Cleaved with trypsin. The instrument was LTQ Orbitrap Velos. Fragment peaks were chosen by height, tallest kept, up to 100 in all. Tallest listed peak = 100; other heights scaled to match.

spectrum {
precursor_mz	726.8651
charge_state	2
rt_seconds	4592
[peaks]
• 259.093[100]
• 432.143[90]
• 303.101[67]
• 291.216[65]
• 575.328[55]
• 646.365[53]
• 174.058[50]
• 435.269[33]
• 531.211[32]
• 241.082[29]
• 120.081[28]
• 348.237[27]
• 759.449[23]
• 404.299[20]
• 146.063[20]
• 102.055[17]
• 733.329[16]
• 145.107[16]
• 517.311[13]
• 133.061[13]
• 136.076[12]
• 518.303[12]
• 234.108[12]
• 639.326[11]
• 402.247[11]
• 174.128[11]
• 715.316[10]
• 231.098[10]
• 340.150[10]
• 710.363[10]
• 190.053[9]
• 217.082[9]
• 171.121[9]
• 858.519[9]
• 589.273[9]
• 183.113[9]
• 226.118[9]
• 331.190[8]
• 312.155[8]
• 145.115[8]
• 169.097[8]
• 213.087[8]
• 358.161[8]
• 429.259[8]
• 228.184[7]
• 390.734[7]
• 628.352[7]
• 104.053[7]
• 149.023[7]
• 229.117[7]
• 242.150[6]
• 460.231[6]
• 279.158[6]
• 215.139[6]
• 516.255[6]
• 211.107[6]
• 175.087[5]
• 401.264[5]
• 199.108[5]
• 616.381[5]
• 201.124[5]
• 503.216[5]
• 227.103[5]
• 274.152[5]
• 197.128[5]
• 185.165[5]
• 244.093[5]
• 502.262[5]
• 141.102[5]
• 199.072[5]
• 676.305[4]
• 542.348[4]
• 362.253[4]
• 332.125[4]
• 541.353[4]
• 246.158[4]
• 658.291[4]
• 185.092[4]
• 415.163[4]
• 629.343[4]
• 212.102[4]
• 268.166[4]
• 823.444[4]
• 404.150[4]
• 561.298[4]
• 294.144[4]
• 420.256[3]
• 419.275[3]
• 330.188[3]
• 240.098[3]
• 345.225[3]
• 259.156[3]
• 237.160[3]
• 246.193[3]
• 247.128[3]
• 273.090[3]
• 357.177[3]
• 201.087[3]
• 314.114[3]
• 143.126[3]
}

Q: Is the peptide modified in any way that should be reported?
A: Yes. To report: acetylation on the N-terminus, oxidation on M9 and an iTRAQ 4-plex tag on K12.

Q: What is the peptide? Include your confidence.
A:
1) (ac)-MEEVVIAGM(ox)SGK(itraq4) (99%)

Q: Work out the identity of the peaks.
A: {"291.216": "y1 +K(itraq4)", "348.237": "y2 +G", "435.269": "y3 +S", "639.326": "y5 +GM(ox)", "710.363": "y6 +A", "823.444": "y7 +I", "174.058": "b1 +(ac)-M", "303.101": "b2 +E", "432.143": "b3 +E", "531.211": "b4 +V", "518.303": "y4-CH4SO", "575.328": "y5-CH4SO", "646.365": "y6-CH4SO", "759.449": "y7-CH4SO", "858.519": "y8-CH4SO", "146.063": "a1", "404.150": "a3", "503.216": "a4", "242.150": "int. IAG", "340.150": "int. EEV-H2O", "358.161": "int. EEV", "102.055": "immonium E", "104.053": "immonium M"}